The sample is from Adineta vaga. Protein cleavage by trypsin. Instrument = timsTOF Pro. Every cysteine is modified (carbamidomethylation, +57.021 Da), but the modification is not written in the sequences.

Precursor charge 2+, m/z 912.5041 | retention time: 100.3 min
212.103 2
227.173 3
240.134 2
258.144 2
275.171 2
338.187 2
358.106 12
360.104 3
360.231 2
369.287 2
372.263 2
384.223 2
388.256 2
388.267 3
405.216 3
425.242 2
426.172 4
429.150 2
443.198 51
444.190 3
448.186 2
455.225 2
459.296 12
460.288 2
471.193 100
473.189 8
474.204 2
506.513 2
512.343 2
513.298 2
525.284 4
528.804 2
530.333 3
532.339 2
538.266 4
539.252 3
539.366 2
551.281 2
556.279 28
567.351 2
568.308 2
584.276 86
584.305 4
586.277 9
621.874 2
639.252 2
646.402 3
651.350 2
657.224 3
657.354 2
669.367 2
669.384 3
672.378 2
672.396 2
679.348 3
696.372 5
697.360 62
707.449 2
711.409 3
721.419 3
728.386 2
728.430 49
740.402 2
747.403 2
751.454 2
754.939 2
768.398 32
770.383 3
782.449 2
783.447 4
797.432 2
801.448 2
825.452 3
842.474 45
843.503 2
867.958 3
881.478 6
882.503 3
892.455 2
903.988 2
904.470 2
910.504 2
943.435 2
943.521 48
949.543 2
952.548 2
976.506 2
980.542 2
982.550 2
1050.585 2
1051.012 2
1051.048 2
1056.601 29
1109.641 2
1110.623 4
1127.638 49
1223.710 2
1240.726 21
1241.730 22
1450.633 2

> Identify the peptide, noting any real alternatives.
(pyro)-QMDLIIALTNPTAALQK
Confidence: 0.99
Other candidates: nothing close

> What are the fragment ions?
- 212.103: int(NP)
- 227.173: int(LI)
- 258.144: y2-NH3
- 275.171: y2
- 358.106: b3
- 384.223: int(AALQ)
- 388.256: y3
- 443.198: a4
- 459.296: y4
- 471.193: b4
- 513.298: y5-NH3
- 528.804: y10^2+
- 530.333: y5
- 556.279: a5
- 584.276: b5
- 669.367: a6
- 679.348: b6-H2O
- 697.360: b6
- 711.409: y7-NH3
- 728.430: y7
- 740.402: a7
- 768.398: b7
- 782.449: y15-H2O^2+
- 825.452: y8-NH3
- 842.474: y8
- 881.478: b8
- 903.988: prec-NH3^2+
- 943.521: y9
- 1056.601: y10
- 1109.641: y11-H2O
- 1110.623: y11-NH3
- 1127.638: y11
- 1223.710: y12-NH3
- 1240.726: y12
- 1241.730: y12 isotope

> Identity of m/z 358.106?
m/z 358.106 is identified as b3, representing the first 3 residues (QMD), charge 1+.

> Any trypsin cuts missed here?
Zero.

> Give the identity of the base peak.
m/z 471.193 is b4: the first 4 residues (QMDL), charge 1+.